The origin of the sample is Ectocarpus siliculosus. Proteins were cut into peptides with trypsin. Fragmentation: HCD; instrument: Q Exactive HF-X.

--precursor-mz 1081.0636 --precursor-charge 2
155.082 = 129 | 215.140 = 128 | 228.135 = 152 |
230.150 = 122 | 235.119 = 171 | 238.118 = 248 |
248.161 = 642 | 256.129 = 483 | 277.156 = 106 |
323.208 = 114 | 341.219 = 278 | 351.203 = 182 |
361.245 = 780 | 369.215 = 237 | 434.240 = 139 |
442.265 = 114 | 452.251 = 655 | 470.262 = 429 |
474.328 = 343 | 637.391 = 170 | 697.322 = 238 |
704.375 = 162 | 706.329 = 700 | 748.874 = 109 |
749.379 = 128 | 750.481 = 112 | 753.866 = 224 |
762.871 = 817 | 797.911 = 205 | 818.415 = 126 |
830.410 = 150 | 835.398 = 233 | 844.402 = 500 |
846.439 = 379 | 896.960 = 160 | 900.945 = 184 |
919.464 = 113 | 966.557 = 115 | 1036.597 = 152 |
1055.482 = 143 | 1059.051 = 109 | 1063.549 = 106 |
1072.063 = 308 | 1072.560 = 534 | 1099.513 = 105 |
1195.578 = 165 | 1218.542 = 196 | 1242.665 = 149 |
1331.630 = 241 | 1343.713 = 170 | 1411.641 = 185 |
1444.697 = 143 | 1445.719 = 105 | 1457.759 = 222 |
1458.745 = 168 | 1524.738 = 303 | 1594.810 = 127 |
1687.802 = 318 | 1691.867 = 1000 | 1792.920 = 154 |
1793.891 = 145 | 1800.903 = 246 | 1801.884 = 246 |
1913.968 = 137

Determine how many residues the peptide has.
It contains 19 residues.

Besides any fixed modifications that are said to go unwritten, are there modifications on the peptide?
No, there is none to report.

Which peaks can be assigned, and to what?
y(2) 248.161; y(3) 361.245; y(4) 474.328; y(5) 637.391; y(6) 750.481; y(8) 966.557; y(10) 1242.665; y(11) 1343.713; y(12) 1457.759; y(13) 1594.810; y(13)^2 797.911; y(14) 1691.867; y(14)^2 846.439; y(15) 1792.920; y(15)^2 896.960; b(2) 155.082; b(3) 256.129; b(4) 369.215; b(5) 470.262; b(7) 704.375; b(8) 818.415; b(9) 919.464; b(11) 1195.578; b(13) 1411.641; b(13)^2 706.329; b(14) 1524.738; b(14)^2 762.871; b(15) 1687.802; b(15)^2 844.402; b(16)^2 900.945; b(17) 1913.968; y(2)-H2O 230.150; b(3)-H2O 238.118; b(4)-H2O 351.203; b(5)-H2O 452.251; b(13)-H2O^2 697.322; b(14)-H2O^2 753.866; b(15)-H2O^2 835.398; a(3) 228.135; a(4) 341.219; a(5) 442.265; precursor-H2O^2 1072.063; precursor-NH3^2 1072.560; int. TI 215.140; int. PH 235.119; int. LY 277.156

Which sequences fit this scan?
- PGTITPHNTFESELYILTK [confident]

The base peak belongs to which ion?
The signal at m/z 1691.867 corresponds to y(14), namely the last 14 residues (PHNTFESELYILTK), charge 1+.

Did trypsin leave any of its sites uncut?
Missed sites: 0.

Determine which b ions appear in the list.
b2, b3, b4, b5, b7, b8, b9, b11, b13, b14, b15, b16 and b17.

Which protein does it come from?
Elongation factor Tu, chloroplastic (tufA, D1J725), residues 306 to 324.